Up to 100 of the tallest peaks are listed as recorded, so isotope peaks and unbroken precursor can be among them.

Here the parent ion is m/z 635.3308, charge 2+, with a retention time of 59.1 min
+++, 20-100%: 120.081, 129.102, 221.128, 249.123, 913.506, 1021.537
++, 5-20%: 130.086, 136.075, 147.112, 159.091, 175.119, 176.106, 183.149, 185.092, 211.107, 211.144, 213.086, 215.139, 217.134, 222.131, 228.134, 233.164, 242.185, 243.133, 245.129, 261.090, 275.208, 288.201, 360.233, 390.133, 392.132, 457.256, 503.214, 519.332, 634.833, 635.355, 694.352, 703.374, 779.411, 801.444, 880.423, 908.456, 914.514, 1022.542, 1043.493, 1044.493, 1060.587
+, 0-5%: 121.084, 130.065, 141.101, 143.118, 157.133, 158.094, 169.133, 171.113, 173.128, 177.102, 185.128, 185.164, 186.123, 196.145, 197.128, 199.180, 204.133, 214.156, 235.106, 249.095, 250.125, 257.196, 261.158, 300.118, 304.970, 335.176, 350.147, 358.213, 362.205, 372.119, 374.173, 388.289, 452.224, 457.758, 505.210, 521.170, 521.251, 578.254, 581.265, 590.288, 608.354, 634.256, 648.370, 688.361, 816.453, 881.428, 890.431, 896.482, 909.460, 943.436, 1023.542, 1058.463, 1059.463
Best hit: TFLEMEMLKK
Confidence in the match: confident
Modified residues: none
Calculated mass: 1268.6509 Da
Precursor error: -3.0 ppm
Share of listed intensity explained: 47%
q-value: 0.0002
Taxon: Mus musculus
Measured neutral mass: 1268.647 Da
Peaks accounted for:
147.112	y1
275.208	y2
388.289	y3
519.332	y4
648.370	y5
779.411	y6
908.456	y7
1021.537	y8
249.123	b2
362.205	b3
129.102	y1-H2O
130.086	y1-NH3
257.196	y2-H2O
890.431	y7-H2O
221.128	a2
372.119	internal EME-H2O
374.173	internal LEM
390.133	internal EME
392.132	internal MEM
503.214	internal LEME
505.210	internal MEML
521.170	internal EMEM
120.081	imm. F
121.084	imm. F isotope
222.131	a2 isotope
250.125	b2 isotope
909.460	y7 isotope
1022.542	y8 isotope
1023.542	y8 2nd isotope
Further peaks fit a co-eluting peptide: LPDSYATWMGK [z=2] - y2 204.133, b2 211.144, y3 335.176, y4 521.251, y8 943.436, y9 1058.463

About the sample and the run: Source organism: Mus musculus. The sample: material: male germ cells; fraction: fraction 4. The enzyme used for digestion was trypsin. The measurements used Q Exactive HF as the mass spectrometer and HCD for fragmentation.